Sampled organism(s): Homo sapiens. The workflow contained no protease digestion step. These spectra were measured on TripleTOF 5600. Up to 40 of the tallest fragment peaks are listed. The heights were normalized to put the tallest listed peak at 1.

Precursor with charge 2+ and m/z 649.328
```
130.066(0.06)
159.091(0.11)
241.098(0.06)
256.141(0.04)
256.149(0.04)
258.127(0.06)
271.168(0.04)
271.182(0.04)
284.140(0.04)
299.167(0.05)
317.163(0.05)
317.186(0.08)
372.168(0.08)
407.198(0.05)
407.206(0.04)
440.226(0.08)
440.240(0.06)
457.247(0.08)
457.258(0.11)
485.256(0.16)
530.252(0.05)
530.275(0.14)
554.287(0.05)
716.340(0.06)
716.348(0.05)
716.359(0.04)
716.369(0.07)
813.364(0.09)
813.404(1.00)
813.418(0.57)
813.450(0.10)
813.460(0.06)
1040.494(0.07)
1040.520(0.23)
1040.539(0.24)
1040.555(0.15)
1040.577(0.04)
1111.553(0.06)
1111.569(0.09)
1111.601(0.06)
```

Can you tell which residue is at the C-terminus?
G, glycine.

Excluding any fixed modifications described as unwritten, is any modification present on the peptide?
No, none to report.

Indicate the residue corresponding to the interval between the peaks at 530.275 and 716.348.
Delta = 186.073; match: tryptophan (W) (residue mass 186.079).

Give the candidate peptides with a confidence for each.
WAGGLPWGGRSPG
Match probability: 99%

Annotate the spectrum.
* 530.28 = y6
* 716.35 = y7
* 813.40 = y8
* 407.21 = y8++
* 1040.52 = y11
* 1111.57 = y12
* 258.13 = b2
* 372.17 = b4
* 485.26 = b5
* 554.29 = b11-H2O++
* 457.26 = a5
* 284.14 = internal PW
* 159.09 = imm W